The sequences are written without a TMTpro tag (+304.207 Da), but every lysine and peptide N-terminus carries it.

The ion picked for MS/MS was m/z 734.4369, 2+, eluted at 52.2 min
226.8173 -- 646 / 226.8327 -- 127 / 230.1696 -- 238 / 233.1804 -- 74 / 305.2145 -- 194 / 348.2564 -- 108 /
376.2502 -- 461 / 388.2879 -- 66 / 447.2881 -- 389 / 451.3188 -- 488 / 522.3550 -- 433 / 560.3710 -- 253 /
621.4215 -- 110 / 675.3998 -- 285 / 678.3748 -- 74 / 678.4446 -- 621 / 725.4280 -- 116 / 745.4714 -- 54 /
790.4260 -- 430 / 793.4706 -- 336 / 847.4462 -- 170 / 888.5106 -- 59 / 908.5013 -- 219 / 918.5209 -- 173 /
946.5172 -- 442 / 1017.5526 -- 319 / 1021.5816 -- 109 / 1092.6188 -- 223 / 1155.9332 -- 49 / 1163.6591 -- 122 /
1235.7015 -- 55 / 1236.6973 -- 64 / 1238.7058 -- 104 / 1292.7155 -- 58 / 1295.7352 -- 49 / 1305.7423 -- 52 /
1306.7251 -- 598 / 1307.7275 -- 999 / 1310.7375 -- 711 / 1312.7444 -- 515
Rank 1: AALDN[Deamidated]GVAK - 0.99
Elemental formula: C52[13C]14H112N12[15N]4O20
Theoretical neutral mass: 1466.8590 Da
Precursor mass error: +0.2 ppm
Cleavages seen: 8 of 8
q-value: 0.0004
From protein: Probable UDP-glucose 4-epimerase (Bd1678, Q6MMF5)
Neutral mass: 1466.859 Da
Peak identities:
* 678.4446 = y4+
* 451.3188 = y1+
* 376.2502 = b1+
* 946.5172 = b7+
* 522.3550 = y2+
* 790.4260 = b5+
* 447.2881 = b2+
* 793.4706 = y5+
* 1017.5526 = b8+
* 675.3998 = b4+
* 560.3710 = b3+
* 1092.6188 = y8+
* 908.5013 = y6+
* 305.2145 = cleaved tag
* 918.5209 = a7+
* 847.4462 = b6+
* 725.4280 = parent-H2O++
* 621.4215 = y3+
* 1021.5816 = y7+
* 348.2564 = a1+

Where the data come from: Cleaved with trypsin. MS/MS acquired on Orbitrap Fusion Lumos.